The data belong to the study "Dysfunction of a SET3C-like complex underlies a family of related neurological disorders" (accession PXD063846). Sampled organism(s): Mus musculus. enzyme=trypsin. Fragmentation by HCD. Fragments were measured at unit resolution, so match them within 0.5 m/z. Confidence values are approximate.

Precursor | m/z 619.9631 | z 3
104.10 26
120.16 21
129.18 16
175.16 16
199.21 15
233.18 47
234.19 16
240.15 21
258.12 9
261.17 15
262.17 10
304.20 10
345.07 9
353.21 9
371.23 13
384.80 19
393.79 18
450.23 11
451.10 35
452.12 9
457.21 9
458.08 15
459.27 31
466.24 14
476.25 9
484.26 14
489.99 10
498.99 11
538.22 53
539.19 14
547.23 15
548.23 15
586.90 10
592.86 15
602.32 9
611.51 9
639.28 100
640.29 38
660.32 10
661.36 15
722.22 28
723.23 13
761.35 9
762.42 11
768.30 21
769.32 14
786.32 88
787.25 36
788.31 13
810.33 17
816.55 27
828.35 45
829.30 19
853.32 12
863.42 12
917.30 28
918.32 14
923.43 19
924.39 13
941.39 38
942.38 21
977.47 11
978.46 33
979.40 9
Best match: EKLLGDGDLMM[+15.9949]TSFER
Probability correct: 99%
Elemental formula: C78H128N20O28S2; Matched intensity: 60%; Source protein: Ankyrin repeat domain-containing protein 11 (Ankrd11, E9Q4F7); Species: Mus musculus; Precursor neutral mass: 1856.867 Da; Residues whose order the peaks leave open: E1-K2, G5-D8
Annotated peaks: y1 at 175.16, y2 at 304.20, y3 at 451.10, y4 at 538.22, y5 at 639.28, y6 at 786.32, y6++ at 393.79, y7 at 917.30, y7++ at 459.27, b2 at 258.12, b3 at 371.23, b4 at 484.26, b8 at 828.35, b9 at 941.39, y6-H2O at 768.30, b3-H2O at 353.21, b4-H2O at 466.24, b8-H2O at 810.33, b9-H2O at 923.43, M immonium at 104.10, F immonium at 120.16, y3 13C at 452.12, y4 13C at 539.19, y5 13C at 640.29, y6 13C at 787.25, b8 13C at 829.30, y7 13C at 918.32, b9-H2O 13C at 924.39, b9 13C at 942.38